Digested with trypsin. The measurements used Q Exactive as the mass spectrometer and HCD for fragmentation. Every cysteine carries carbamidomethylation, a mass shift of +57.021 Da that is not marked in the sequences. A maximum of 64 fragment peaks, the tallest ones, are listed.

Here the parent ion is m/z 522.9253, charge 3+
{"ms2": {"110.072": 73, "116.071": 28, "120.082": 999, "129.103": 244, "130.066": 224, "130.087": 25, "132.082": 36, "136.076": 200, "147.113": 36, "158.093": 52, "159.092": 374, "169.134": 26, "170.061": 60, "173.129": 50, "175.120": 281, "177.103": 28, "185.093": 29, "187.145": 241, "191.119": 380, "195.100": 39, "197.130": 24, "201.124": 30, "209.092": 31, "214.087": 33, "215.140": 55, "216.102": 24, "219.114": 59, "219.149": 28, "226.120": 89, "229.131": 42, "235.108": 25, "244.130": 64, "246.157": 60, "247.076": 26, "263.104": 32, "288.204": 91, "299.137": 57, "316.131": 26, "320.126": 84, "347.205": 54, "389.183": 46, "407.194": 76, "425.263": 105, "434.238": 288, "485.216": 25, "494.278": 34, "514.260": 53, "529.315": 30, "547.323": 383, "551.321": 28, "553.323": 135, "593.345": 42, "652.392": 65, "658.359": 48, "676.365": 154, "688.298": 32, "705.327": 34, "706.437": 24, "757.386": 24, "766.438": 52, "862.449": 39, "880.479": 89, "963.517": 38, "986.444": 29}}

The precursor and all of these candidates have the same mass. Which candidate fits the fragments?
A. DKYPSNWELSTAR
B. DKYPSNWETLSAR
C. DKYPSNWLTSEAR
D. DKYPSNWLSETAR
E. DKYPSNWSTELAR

It is A, DKYPSNWELSTAR. Matched b and y ions by option: 10 for A, 8 for B, 7 for C, 8 for D and 7 for E.

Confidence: almost certain
Assignments:
136.076,immonium Y
158.093,y1-NH3
159.092,immonium W
175.120,y1
226.120,b2-H2O
229.131,y2-NH3
244.130,b2
246.157,y2
299.137,PSN internal
347.205,y3
389.183,b3-H2O
407.194,b3
434.238,y4
485.216,PSNW internal
529.315,y5-H2O
547.323,y5
658.359,y6-H2O
676.365,y6
688.298,b6-NH3
705.327,b6
862.449,y7